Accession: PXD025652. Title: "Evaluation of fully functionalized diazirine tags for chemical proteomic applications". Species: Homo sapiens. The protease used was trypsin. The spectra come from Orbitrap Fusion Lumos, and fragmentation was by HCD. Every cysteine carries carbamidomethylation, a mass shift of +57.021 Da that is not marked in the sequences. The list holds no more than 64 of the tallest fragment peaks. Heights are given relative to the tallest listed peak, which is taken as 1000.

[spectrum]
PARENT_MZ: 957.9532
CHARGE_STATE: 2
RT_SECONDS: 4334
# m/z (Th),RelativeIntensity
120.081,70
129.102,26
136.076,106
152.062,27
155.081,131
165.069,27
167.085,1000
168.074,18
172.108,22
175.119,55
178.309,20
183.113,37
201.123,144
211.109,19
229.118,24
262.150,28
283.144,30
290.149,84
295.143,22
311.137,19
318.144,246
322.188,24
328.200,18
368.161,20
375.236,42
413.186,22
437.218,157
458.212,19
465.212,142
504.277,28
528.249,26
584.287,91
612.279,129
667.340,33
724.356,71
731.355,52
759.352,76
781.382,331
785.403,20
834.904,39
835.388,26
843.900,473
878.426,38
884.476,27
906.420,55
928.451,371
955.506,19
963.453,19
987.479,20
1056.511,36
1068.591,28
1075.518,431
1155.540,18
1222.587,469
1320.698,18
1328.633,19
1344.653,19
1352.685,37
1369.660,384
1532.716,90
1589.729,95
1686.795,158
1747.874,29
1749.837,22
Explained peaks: 175.119: y1 +R, 262.150: y2 +S, 375.236: y3 +L, 504.277: y4 +E, 667.340: y5 +Y, 724.356: y6 +G, 781.382: y7 +G, 928.451: y8 +F, 1075.518: y9 +F, 1222.587: y10 +F, 1369.660: y11 +F, 1532.716: y12 +Y, 1589.729: y13 +G, 1686.795: y14 +P, 843.900: y14^2+, 229.118: b2 +EV, 834.904: y14-18^2+, 835.388: y14-17^2+, 211.109: b2-18, 528.249: b5-18, 201.123: a2, 155.081: int(PG), 283.144: int(YF-28), 295.143: int(FF), 311.137: int(YF), 318.144: int(PGY), 368.161: int(GYF), 465.212: int(PGYF), 612.279: int(PGYFF), 759.352: int(PGYFFF), 120.081: imm. F, 136.076: imm. Y
ID: EVPGYFFFFGGYELSR
Est. probability: 0.99
Could also be: none in contention
PTMs: none
Elemental formula: C95H123N19O24
Precursor error: -3.6 ppm
Explained intensity: 68%
Bond coverage: 14 of 15
Stretches of unproven order: E1-V2